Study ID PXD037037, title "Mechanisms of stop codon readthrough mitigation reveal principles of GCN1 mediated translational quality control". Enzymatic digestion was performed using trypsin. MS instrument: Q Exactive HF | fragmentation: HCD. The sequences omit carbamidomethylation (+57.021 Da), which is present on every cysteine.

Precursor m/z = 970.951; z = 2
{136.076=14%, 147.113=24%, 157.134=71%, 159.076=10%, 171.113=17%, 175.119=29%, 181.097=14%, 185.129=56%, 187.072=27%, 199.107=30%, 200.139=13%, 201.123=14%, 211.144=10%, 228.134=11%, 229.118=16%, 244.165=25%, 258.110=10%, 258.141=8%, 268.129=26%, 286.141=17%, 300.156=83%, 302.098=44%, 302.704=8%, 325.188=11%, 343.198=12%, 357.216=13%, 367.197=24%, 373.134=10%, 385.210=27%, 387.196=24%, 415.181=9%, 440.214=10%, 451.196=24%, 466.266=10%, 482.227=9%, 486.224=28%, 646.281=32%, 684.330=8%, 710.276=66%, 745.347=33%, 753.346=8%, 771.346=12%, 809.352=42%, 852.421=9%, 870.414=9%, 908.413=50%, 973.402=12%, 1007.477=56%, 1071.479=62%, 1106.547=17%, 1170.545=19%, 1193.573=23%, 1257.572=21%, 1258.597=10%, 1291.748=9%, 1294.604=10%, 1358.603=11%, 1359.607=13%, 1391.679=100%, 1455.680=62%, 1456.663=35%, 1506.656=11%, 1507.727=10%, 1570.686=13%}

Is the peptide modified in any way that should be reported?
Yes. Reportable: oxidation on M16.

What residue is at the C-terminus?
Arginine, R.

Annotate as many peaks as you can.
imm. Y at 136.076, a2 at 157.134, internal DA-CO at 159.076, internal PT-CO at 171.113, y1 at 175.119, internal PT-H2O at 181.097, b2 at 185.129, internal DA at 187.072, internal PT at 199.107, internal LD-CO at 201.123, internal LD at 229.118, internal PTS-H2O at 268.129, internal PTS at 286.141, b3 at 300.156, internal DAD at 302.098, internal PTSV at 385.210, y3-CH4SO at 387.196, internal LDAD at 415.181, y3 at 451.196, b5 at 486.224, y6-CH4SO at 646.281, b7 at 684.330, y6 at 710.276, y7-CH4SO at 745.347, b8-H2O at 753.346, b8 at 771.346, y7 at 809.352, b9-H2O at 852.421, b9 at 870.414, y8-CH4SO at 908.413, y9-CH4SO at 1007.477, y9 at 1071.479, y10-CH4SO at 1106.547, y10 at 1170.545, y11-CH4SO at 1193.573, y11 at 1257.572, y12 at 1358.603, y12 13C at 1359.607, y13-CH4SO at 1391.679, y13 at 1455.680, y14 at 1570.686

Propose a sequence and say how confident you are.
ALDADPTSVVYVGSDM(ox)ER
Posterior probability: 90%
Runners-up: ALDADPTSVYVVGSDM(ox)ER (prob. 5%)
Two adjacent residues could be the other way round.